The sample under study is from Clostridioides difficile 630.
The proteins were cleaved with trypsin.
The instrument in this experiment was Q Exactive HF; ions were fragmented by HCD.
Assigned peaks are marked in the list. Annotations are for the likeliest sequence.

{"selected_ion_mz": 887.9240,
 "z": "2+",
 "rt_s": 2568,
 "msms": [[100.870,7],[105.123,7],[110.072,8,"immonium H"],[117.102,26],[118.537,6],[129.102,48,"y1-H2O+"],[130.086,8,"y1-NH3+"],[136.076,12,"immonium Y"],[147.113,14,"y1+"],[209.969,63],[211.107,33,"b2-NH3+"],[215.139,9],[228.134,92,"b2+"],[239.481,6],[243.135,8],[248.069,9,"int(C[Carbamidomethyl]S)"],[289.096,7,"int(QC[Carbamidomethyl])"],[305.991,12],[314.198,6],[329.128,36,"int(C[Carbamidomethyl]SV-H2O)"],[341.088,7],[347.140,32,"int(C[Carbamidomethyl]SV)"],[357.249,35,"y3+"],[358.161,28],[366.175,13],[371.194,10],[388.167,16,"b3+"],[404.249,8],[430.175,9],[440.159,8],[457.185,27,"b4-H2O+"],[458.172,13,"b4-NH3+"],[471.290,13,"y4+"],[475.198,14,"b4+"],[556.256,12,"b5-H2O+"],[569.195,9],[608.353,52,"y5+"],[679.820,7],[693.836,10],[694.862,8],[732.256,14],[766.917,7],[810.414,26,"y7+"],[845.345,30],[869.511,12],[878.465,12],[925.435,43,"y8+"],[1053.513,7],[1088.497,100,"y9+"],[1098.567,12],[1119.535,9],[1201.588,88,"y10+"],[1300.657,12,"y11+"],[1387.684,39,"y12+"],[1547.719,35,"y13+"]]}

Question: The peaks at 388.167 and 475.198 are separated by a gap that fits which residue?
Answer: They sit 87.031 apart, and that matches serine (S) (residue mass 87.032).

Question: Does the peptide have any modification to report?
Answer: Yes. Modification list: carbamidomethylation on C3.

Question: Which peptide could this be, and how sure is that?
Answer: VQC[Carbamidomethyl]SVIYDSDHNPIK (confidence 99%)

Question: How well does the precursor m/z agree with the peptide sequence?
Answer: By calculation the m/z is 887.9251, which means an error of -1.2 ppm.

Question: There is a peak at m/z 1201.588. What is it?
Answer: Ion: y10+. m/z: 1201.588. Corresponds to the last 10 residues (IYDSDHNPIK), charge 1+.

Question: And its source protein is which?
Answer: Diguanylate kinase signaling protein (CD630_14190, Q18BU0), residues 383 to 397.